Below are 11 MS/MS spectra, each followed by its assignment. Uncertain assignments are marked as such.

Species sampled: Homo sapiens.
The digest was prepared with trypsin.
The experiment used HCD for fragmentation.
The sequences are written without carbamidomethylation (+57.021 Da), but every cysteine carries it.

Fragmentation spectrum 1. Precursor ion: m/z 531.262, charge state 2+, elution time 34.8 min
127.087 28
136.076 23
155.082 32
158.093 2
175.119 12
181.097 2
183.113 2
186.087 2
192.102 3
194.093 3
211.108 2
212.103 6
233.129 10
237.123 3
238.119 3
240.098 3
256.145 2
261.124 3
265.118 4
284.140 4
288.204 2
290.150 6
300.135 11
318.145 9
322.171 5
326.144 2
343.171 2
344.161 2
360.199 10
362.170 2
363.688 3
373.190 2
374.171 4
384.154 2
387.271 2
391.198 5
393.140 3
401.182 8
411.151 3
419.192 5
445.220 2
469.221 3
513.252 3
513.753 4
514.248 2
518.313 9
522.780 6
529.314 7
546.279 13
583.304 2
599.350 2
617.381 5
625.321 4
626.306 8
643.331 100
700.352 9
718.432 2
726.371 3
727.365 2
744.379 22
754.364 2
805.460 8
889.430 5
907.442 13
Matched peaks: y1 = 175.119, y3 = 360.199, y4 = 546.279, y5 = 643.331, y5++ = 322.171, y6 = 744.379, y7 = 907.442, b2 = 155.082, b3 = 318.145, b4 = 419.192, y1-NH3 = 158.093, y3-NH3 = 343.171, y5-NH3 = 626.306, y6-H2O = 726.371, y6-H2O++ = 363.688, y7-H2O = 889.430, y7-H2O++ = 445.220, b3-H2O = 300.135, b4-H2O = 401.182, a2 = 127.087, a3 = 290.150, a4 = 391.198, int(GQ) = 186.087, int(PY-CO) = 233.129, int(YT-CO) = 237.123, int(PW-CO) = 256.145, int(PY) = 261.124, int(YT) = 265.118, int(PW) = 284.140, int(PYT-H2O) = 344.161, int(PYT) = 362.170, int(PWGQ) = 469.221, Y immonium = 136.076
Suggested sequence: GPYTPWGQR (prob. 99%)
Bond coverage: 6 of 8
From protein: PC-esterase domain-containing protein 1B (PCED1B, Q96HM7)
Protein positions: 407-415

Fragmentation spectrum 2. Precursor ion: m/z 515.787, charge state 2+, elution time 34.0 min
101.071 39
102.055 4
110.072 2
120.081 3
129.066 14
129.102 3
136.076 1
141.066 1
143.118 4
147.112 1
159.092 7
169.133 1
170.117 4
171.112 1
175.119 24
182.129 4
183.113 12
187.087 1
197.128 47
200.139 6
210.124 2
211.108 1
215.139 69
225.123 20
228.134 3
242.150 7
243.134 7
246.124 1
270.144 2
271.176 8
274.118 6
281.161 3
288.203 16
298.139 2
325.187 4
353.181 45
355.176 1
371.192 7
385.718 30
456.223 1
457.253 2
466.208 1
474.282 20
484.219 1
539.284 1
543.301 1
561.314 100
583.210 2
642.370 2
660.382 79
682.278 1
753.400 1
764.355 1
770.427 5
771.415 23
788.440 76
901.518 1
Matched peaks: y1 = 175.119, y2 = 288.203, y3 = 474.282, y4 = 561.314, y4++ = 281.161, y5 = 660.382, y6 = 788.440, y7 = 901.518, b2 = 243.134, b3 = 371.192, y2-NH3 = 271.176, y3-NH3 = 457.253, y4-H2O = 543.301, y5-H2O = 642.370, y6-H2O = 770.427, y6-NH3 = 771.415, y6-H2O++ = 385.718, b2-H2O = 225.123, b3-H2O = 353.181, b5-H2O = 539.284, a1 = 102.055, a2 = 215.139, int(QV-CO) = 200.139, int(QV) = 228.134, int(IQ) = 242.150, int(SW-CO) = 246.124, int(SW) = 274.118, Q immonium = 101.071, W immonium = 159.092
Suggested sequence: Q[Deamidated]IQVSWLR (prob. 99%)
Bond coverage: 7 of 7
From protein: Immunoglobulin heavy constant mu (IGHM, P01871)
Protein positions: 143-150

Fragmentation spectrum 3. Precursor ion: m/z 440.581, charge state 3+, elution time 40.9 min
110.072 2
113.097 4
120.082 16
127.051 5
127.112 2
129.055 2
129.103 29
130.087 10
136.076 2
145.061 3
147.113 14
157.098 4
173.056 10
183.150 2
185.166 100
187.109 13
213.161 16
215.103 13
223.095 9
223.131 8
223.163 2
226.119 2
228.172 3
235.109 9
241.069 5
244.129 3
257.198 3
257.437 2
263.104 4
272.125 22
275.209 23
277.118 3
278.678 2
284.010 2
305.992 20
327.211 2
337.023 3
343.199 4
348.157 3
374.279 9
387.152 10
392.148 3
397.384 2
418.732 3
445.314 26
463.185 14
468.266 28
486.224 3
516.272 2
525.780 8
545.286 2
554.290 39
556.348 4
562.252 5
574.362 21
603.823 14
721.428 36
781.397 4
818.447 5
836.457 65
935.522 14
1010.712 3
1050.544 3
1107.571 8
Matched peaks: y1 = 147.113, y2 = 275.209, y3 = 374.279, y4 = 445.314, y4++ = 223.163, y5 = 574.362, y6 = 721.428, y7 = 836.457, y7++ = 418.732, y8 = 935.522, y8++ = 468.266, y9 = 1050.544, y9++ = 525.780, y10 = 1107.571, y10++ = 554.290, y11++ = 603.823, b2 = 213.161, y1-H2O = 129.103, y1-NH3 = 130.087, y2-H2O = 257.198, y5-H2O = 556.348, y5-H2O++ = 278.678, y7-H2O = 818.447, y10-H2O++ = 545.286, a2 = 185.166, int(GD-CO) = 145.061, int(VG) = 157.098, int(GD) = 173.056, int(DV-CO) = 187.109, int(DV) = 215.103, int(VK) = 228.172, int(DF-CO) = 235.109, int(DF) = 263.104, int(VGD) = 272.125, int(FE) = 277.118, int(FEA) = 348.157, int(GDVD) = 387.152, int(DFE) = 392.148, int(DFEA) = 463.185, F immonium = 120.082
Suggested sequence: LVGDVDFEAVKK (prob. 99%)
Bond coverage: 11 of 11
From protein: Bifunctional methylenetetrahydrofolate dehydrogenase/cyclohydrolase 2, mitochondrial (MTHFD2L, Q9H903)
Protein positions: 303-314

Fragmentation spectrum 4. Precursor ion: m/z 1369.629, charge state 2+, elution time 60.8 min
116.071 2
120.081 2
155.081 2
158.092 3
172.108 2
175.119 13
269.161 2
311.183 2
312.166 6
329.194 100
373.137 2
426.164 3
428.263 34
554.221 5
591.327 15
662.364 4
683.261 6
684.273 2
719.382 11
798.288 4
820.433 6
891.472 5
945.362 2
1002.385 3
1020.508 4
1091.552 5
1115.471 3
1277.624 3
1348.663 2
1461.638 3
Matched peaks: y1 = 175.119, y3 = 329.194, y4 = 428.263, y5 = 591.327, y6 = 662.364, y7 = 719.382, y8 = 820.433, y9 = 891.472, y10 = 1020.508, y11 = 1091.552, y12 = 1277.624, y13 = 1348.663, b4 = 426.164, b5 = 554.221, b6 = 683.261, b7 = 798.288, b8 = 945.362, b9 = 1002.385, b10 = 1115.471, b13 = 1461.638, y1-NH3 = 158.092, y3-H2O = 311.183, y3-NH3 = 312.166, int(PG) = 155.081, int(QED) = 373.137, F immonium = 120.081
Suggested sequence: [Gln->pyro-Glu]-QDAQQEDFGIFQAWAEATGAYVPGR (prob. 99%)
Bond coverage: 19 of 24
From protein: Interferon regulatory factor 3 (IRF3, Q14653)
Protein positions: 44-68

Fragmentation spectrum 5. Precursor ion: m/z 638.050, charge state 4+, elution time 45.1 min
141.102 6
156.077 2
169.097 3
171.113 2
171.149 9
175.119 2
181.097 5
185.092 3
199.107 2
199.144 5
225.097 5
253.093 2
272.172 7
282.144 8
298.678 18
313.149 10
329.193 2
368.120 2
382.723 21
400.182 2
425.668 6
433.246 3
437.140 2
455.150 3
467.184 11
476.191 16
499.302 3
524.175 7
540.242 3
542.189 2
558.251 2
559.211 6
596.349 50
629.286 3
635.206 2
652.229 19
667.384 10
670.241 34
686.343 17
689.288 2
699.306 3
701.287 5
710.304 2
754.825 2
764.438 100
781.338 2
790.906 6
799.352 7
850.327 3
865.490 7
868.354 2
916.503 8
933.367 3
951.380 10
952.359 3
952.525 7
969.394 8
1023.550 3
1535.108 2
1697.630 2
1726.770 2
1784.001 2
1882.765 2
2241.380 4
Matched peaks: y1 = 175.119, y2 = 272.172, y4 = 499.302, y5 = 596.349, y5++ = 298.678, y6 = 667.384, y7 = 764.438, y7++ = 382.723, y8 = 865.490, y8++ = 433.246, y9 = 952.525, y10 = 1023.550, y16++ = 790.906, b2 = 253.093, b3 = 368.120, b4 = 455.150, b5 = 542.189, b6 = 670.241, b8 = 868.354, b9 = 969.394, b16++ = 799.352, b4-H2O = 437.140, b5-H2O = 524.175, b6-H2O = 652.229, b8-H2O = 850.327, b8-H2O++ = 425.668, b9-H2O = 951.380, b9-NH3 = 952.359, b9-H2O++ = 476.191, b15-H2O++ = 754.825, a2 = 225.097, int(PA-CO) = 141.102, int(PA) = 169.097, int(PT-CO) = 171.113, int(PT-H2O) = 181.097, int(PS) = 185.092, int(PT) = 199.107, int(SQP) = 313.149, int(SSQP) = 400.182, int(PSQSSA) = 558.251
Suggested sequence: N[Deamidated]HDSSQPTTPSQSSAASTPAPNLPR (prob. 99%)
Bond coverage: 16 of 24
From protein: Multivesicular body subunit 12B (MVB12B, Q9H7P6)
Protein positions: 197-221

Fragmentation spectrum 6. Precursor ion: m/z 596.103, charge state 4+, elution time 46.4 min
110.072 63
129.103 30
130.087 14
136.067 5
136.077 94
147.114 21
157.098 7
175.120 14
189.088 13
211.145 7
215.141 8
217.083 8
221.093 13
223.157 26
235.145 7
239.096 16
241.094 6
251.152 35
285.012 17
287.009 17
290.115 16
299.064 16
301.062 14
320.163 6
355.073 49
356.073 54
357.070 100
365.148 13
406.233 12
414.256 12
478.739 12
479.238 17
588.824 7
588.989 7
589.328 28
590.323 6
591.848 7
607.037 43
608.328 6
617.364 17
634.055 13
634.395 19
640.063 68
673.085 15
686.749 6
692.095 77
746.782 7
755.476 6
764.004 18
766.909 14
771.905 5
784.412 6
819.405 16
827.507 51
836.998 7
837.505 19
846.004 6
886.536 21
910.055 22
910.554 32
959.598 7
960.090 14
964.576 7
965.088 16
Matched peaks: y1 = 147.114, y9 = 959.598, y14++ = 764.004, y16++ = 910.055, y16+++ = 607.037, y17+++ = 640.063, y18+++ = 673.085, y19+++ = 692.095, b4 = 365.148, y1-H2O = 129.103, y1-NH3 = 130.087, b3-H2O = 290.115, prec-NH3++++ = 591.848, int(YGV) = 320.163, Y immonium = 136.077, y16++ isotope = 910.554
Suggested sequence: GSYGVVYEAVIRKTSARVAVKK (prob. 90%)
Bond coverage: 7 of 21
From protein: Serine/threonine-protein kinase PDIK1L (PDIK1L, Q8N165)
Protein positions: 17-38

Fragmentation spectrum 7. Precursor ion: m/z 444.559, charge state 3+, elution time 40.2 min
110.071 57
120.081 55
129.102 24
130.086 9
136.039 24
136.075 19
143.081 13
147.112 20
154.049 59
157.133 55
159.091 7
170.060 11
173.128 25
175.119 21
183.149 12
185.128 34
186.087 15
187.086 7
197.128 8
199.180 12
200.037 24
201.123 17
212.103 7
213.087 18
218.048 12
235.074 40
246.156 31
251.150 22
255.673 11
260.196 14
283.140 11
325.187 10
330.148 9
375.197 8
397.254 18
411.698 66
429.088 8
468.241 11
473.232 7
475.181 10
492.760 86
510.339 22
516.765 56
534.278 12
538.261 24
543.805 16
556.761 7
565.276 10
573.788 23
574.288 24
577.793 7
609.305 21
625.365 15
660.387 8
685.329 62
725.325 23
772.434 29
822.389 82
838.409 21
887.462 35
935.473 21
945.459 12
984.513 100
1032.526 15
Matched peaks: y1 = 175.119, y2 = 246.156, y3 = 375.197, y4 = 538.261, y5 = 685.329, y6 = 822.389, y6++ = 411.698, y7 = 935.473, y7++ = 468.241, y8 = 1032.526, y8++ = 516.765, y9++ = 573.788, y10++ = 609.305, b2 = 185.128, y9-NH3++ = 565.276, a2 = 157.133, int(AN) = 186.087, int(NP) = 212.103, int(LH) = 251.150, int(ANP) = 283.140, int(NPL) = 325.187, H immonium = 110.071, F immonium = 120.081, Y immonium = 136.075, y9++ isotope = 574.288
Suggested sequence: LANPLHFYEAR as its M+1 isotope (prob. 60%) or LAN[Deamidated]PLHFYEAR (prob. 30%)
Either deamidation, or the instrument picked a heavier isotope.
From protein: Nidogen-2 (NID2, Q14112)
Protein positions: 61-71
Probably co-isolated: ISM[Oxidation]PDFDLHLK, charge 3, m/z 444.56; its peaks: y1 = 147.112, b2 = 201.123, y2 = 260.196, y3 = 397.254, y4 = 510.339, y5 = 625.365, y6 = 772.434, y7 = 887.462, y8 = 984.513

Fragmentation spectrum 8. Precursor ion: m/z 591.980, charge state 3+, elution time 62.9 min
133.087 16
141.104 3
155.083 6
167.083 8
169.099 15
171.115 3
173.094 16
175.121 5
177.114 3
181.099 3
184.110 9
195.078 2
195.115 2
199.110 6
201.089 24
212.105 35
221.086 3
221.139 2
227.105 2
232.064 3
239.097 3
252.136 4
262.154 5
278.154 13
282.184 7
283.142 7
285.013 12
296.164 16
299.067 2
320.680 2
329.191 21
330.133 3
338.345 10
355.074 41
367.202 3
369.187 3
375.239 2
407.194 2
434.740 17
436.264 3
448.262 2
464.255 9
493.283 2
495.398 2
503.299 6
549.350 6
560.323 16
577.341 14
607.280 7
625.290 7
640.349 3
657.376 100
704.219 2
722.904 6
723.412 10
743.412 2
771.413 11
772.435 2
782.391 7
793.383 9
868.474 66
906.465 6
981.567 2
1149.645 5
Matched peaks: y1 = 175.121, y2 = 262.154, y3 = 375.239, y4 = 503.299, y5 = 560.323, y6 = 657.376, y6++ = 329.191, y7 = 771.413, y8 = 868.474, y8++ = 434.740, y9 = 981.567, y11 = 1149.645, y14++ = 722.904, b2 = 201.089, b3 = 330.133, b6 = 625.290, b8 = 793.383, b9 = 906.465, y6-NH3 = 640.349, y6-NH3++ = 320.680, b6-H2O = 607.280, a2 = 173.094, int(PA-CO) = 141.104, int(PG) = 155.083, int(PA) = 169.099, int(PT-CO) = 171.115, int(PT-H2O) = 181.099, int(PN-CO) = 184.110, int(PP) = 195.115, int(PT) = 199.110, int(PN) = 212.105, int(EP) = 227.105, int(PPT-H2O) = 278.154, int(PAL) = 282.184, int(PGQ) = 283.142, int(PPT) = 296.164, int(PTPA) = 367.202, int(PPTPA) = 464.255, int(PALPN) = 493.283, int(PPTPAL) = 577.341, y14++ isotope = 723.412
Suggested sequence: AEEPPTPALPNPGQLSR (prob. 99%)
Bond coverage: 12 of 16
From protein: Pleckstrin homology domain-containing family O member 1 (PLEKHO1, Q53GL0)
Protein positions: 291-307

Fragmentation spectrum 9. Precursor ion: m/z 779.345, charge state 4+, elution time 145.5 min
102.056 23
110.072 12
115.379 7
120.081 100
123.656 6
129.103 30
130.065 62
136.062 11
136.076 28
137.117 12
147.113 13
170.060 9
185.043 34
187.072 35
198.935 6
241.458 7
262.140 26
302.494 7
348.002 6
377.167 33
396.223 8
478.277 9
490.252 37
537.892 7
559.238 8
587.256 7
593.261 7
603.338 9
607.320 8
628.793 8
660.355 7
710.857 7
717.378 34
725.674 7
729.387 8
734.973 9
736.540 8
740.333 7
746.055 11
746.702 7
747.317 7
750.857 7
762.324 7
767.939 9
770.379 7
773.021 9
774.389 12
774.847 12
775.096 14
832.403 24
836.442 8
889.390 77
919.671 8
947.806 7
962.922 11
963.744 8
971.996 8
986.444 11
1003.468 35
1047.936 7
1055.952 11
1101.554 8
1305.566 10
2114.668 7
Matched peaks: y1 = 147.113, y2 = 262.140, y3 = 377.167, y4 = 490.252, y5 = 603.338, y6 = 660.355, y7 = 717.378, y8 = 832.403, y10 = 1003.468, y18++ = 986.444, b4 = 478.277, b5 = 607.320, b6 = 770.379, b10 = 1305.566, b12++ = 774.847, b14++ = 889.390, b14+++ = 593.261, b15++ = 962.922, b17++ = 1055.952, y1-H2O = 129.103, int(GE) = 187.072, E immonium = 102.056, H immonium = 110.072, F immonium = 120.081, Y immonium = 136.076
Suggested sequence: INHLEYEDQYKDDNFGEGNDGGILDDK as its M+1 isotope (prob. 75%) or INHLEYEDQYKDDNFGEGN[Deamidated]DGGILDDK (prob. 10%)
Either deamidation, or the instrument picked a heavier isotope.
From protein: Double-strand-break repair protein rad21 homolog (RAD21, O60216)
Protein positions: 206-232

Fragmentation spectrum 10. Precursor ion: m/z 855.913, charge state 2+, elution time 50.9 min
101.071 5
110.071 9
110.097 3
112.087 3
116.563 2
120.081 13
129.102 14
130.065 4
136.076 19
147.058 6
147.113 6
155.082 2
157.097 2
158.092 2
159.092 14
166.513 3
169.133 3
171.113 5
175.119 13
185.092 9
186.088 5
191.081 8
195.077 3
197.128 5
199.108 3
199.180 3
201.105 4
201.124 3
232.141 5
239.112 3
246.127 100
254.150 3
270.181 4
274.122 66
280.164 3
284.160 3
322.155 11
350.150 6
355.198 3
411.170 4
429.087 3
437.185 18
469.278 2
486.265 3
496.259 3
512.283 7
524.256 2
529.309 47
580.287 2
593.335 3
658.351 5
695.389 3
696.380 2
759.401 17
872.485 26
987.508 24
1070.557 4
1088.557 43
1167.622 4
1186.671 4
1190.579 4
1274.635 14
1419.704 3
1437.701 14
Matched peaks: y1 = 175.119, y2 = 232.141, y5 = 529.309, y6 = 658.351, y7 = 759.401, y8 = 872.485, y9 = 987.508, y10 = 1088.557, y11 = 1274.635, y12 = 1437.701, b2 = 274.122, b3 = 437.185, y1-NH3 = 158.092, y5-NH3 = 512.283, a1 = 147.058, a2 = 246.127, int(PS-CO) = 157.097, int(IG) = 171.113, int(PS) = 185.092, int(SI) = 201.124, int(YW-CO) = 322.155, int(YW) = 350.150, int(PSIG) = 355.198, R-NH3 immonium = 112.087, Y immonium = 136.076, W immonium = 159.092
Suggested sequence: [Carbamyl]-MVYWTDITEPSIGR (prob. 99%)
Bond coverage: 10 of 13
From protein: Nidogen-1 (NID1, P14543)
Protein positions: 991-1004

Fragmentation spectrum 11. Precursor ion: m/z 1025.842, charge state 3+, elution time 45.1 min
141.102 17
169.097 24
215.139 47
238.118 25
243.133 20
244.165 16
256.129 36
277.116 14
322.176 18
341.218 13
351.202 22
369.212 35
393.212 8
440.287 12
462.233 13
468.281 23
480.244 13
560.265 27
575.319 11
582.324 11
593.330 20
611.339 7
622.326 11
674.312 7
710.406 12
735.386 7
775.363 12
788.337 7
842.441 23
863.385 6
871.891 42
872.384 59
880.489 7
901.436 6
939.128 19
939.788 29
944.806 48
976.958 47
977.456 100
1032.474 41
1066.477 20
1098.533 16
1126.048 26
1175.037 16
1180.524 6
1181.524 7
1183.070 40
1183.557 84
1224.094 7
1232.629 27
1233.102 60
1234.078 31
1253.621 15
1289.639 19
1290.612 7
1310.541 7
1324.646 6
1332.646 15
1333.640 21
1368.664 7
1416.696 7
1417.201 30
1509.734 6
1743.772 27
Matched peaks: y6 = 560.265, y7 = 674.312, y8 = 775.363, y11 = 1066.477, y12 = 1181.524, y13 = 1310.541, y15++ = 788.337, y17 = 1743.772, y17++ = 872.384, y19++ = 977.456, y23++ = 1183.557, y24++ = 1233.102, y25++ = 1289.639, y27++ = 1368.664, y28++ = 1417.201, b2 = 243.133, b6 = 611.339, b7 = 710.406, y17-H2O++ = 863.385, y20-H2O++ = 1032.474, y23-NH3++ = 1175.037, y24-H2O++ = 1224.094, y26-NH3++ = 1324.646, b3-H2O = 322.176, b4-H2O = 393.212, b5-H2O = 480.244, b6-H2O = 593.330, a2 = 215.139, int(PA-CO) = 141.102, int(PA) = 169.097, int(PAS-H2O) = 238.118, int(PAS) = 256.129, int(LPAS) = 369.212, int(PASLV) = 468.281, int(PASLVN) = 582.324
Suggested sequence: ELPASLVNGLQPLPAHQEN[Deamidated]GFSTNGPSGDK (prob. 70%) or ELPASLVN[Deamidated]GLQPLPAHQENGFSTNGPSGDK (prob. 10%) or ELPASLVNGLQPLPAHQ[Deamidated]ENGFSTNGPSGDK (prob. 5%)
Too few site-determining ions to place the modification firmly.
From protein: MAP7 domain-containing protein 1 (MAP7D1, Q3KQU3)
Protein positions: 779-808